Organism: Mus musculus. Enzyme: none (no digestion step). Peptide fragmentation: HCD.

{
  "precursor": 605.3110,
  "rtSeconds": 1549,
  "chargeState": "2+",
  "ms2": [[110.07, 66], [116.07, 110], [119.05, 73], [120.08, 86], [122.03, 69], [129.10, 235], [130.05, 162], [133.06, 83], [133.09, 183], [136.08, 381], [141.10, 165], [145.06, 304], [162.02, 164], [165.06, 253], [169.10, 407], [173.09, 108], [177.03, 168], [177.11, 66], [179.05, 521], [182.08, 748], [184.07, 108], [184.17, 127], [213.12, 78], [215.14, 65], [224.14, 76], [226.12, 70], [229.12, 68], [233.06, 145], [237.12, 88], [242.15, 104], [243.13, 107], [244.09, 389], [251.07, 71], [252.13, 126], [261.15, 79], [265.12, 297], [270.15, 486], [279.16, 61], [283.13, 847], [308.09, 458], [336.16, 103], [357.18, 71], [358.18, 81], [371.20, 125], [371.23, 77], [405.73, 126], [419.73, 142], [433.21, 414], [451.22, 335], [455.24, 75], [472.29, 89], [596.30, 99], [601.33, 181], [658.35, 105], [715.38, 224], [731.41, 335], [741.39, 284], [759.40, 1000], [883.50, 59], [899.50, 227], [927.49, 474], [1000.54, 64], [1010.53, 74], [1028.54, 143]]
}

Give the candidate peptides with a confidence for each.
1. RTTLEGTPATY, probability 99%

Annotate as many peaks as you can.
[(182.08, "y1"), (283.13, "y2"), (451.22, "y4"), (472.29, "b4"), (601.33, "b5"), (658.35, "b6"), (759.40, "b7"), (927.49, "b9"), (1028.54, "b10"), (265.12, "y2-H2O"), (336.16, "y3-H2O"), (433.21, "y4-H2O"), (741.39, "b7-H2O"), (371.20, "b7-H2O^2"), (419.73, "b8-H2O^2"), (455.24, "b9-H2O^2"), (1010.53, "b10-H2O"), (731.41, "a7"), (899.50, "a9"), (1000.54, "a10"), (596.30, "prec-H2O^2"), (141.10, "int. PA-CO"), (169.10, "int. PA"), (173.09, "int. AT"), (215.14, "int. TL"), (243.13, "int. LE"), (252.13, "int. TPA-H2O"), (270.15, "int. TPA"), (136.08, "imm. Y")]